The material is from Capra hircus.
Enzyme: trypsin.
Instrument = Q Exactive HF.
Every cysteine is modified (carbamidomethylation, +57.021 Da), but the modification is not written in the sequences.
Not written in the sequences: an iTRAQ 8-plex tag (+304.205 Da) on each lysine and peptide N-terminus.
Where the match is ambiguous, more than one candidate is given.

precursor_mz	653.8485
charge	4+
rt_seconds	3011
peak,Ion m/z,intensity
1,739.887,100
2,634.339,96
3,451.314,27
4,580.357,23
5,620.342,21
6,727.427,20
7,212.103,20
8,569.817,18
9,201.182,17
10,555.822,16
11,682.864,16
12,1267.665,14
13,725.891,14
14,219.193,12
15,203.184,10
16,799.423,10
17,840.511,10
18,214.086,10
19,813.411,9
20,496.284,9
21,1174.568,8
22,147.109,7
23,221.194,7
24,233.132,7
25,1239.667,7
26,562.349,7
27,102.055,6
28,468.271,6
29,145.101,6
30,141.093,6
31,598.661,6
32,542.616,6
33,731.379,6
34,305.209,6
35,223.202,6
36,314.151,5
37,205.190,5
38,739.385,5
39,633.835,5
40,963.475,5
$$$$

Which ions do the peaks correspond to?
451.31 → y1
580.36 → y2
727.43 → y3
840.51 → y4
468.27 → b1
496.28 → b7^2
569.82 → b8^2
1267.67 → b9
634.34 → b9^2
682.86 → b10^2
739.89 → b11^2
813.41 → b12^2
562.35 → y2-H2O
731.38 → b11-NH3^2
1239.67 → a9
212.10 → int PN
102.06 → imm(E)
305.21 → whole tag

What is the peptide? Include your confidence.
{"YVRPGGGFEPNFM[+15.9949]LFEK": "99%"}

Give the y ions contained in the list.
y1, y2, y3 and y4.

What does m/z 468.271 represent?
Assignment for m/z 468.271: b1, i.e. the first residue (Y), charge 1+.

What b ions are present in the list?
b1, b7, b8, b9, b10, b11 and b12.

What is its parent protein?
Glutathione peroxidase (A0A8C2Y4B4), residues 100 to 116 (other genes whose proteins hold it: 1).